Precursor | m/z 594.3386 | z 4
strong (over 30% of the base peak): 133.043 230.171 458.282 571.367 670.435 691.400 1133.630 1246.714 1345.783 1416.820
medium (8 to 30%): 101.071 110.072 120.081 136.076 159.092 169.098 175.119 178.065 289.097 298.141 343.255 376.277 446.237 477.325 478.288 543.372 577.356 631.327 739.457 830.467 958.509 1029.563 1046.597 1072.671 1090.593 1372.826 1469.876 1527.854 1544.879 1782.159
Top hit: (tmt)-IDLVC(cam)QAVLSGK(tmt)WPSSR
P(correct): 99%
Mods: a TMT 6/10/11-plex tag on the N-terminus, carbamidomethylation on C5 and a TMT 6/10/11-plex tag on K12 | Calculated mass: 2373.3244 Da | Precursor mass error: +0.4 ppm | Share of listed intensity explained: 71% | Bond coverage: 12 of 16 | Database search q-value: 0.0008 | Source protein: Chromodomain-helicase-DNA-binding protein 8 (CHD8, Q9HCK8) | Residues: 2164-2180 | Precursor neutral mass: 2373.325 Da
Peaks accounted for: 175.119 is y1, 446.237 is y4, 1046.597 is y7, 1133.630 is y8, 1246.714 is y9, 1345.783 is y10, 1416.820 is y11, 1544.879 is y12, 343.255 is b1, 458.282 is b2, 571.367 is b3, 670.435 is b4, 830.467 is b5, 1029.563 is b7, 1527.854 is y12-NH3, 543.372 is a3, 289.097 is int C(cam)Q, 101.071 is Q immonium, 133.043 is C(cam) immonium, 159.092 is W immonium, 230.171 is tag ion

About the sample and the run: The sample material stems from Homo sapiens. Experimental condition: strain: iPSC line with NKX2-1 GFP and SFTPC tdTomato reporters; material: iPSC-derived alveolar epithelial type 2 cells; genotype: doxycycline-inducible KRAS G12D in AAVS1; extract: whole proteome; tmt mix: doxycycline vs vehicle. Proteins were proteolysed with trypsin. What were the spectra measured on? Q Exactive HF-X. Fragment m/z values are singly charged equivalents where a charge could be assigned, and as recorded otherwise.